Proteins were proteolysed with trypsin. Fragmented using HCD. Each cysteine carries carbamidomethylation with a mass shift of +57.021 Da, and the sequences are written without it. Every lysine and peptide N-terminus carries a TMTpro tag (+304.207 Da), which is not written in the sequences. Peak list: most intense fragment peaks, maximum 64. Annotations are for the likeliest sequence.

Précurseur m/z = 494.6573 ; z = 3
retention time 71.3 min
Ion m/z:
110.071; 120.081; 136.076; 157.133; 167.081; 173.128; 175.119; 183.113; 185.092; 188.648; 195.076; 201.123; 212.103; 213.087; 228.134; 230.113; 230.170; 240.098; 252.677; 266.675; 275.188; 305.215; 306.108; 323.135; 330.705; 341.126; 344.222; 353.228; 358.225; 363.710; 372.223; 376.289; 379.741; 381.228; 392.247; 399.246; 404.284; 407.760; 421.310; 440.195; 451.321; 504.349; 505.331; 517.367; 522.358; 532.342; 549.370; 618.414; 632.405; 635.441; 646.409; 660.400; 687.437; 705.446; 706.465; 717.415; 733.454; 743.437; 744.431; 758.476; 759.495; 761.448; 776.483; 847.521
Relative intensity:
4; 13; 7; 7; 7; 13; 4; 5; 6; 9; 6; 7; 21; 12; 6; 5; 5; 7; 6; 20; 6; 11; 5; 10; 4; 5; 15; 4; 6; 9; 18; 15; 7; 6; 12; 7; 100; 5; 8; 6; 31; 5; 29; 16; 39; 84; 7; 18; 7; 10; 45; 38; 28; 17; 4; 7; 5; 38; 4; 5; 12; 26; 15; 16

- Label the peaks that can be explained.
  y1 (451.321), y2 (522.358), y3 (635.441), b1 (392.247), b2 (505.331), b3 (618.414), b4 (705.446), b5 (776.483), b6 (847.521), y2-H2O (504.349), b4-H2O (687.437), b5-H2O (758.476), internal SAA-H2O (212.103), internal SAA (230.113), whole tag (305.215)

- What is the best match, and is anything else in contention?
  SLLSAALAK
P(correct): 99%

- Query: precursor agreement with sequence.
  The deviation from the calculated m/z of 494.6564 is +1.8 ppm.

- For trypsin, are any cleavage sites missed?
  None.

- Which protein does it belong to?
  PDZ domain-containing protein 8 (PDZD8, Q8NEN9), residues 1071 to 1079.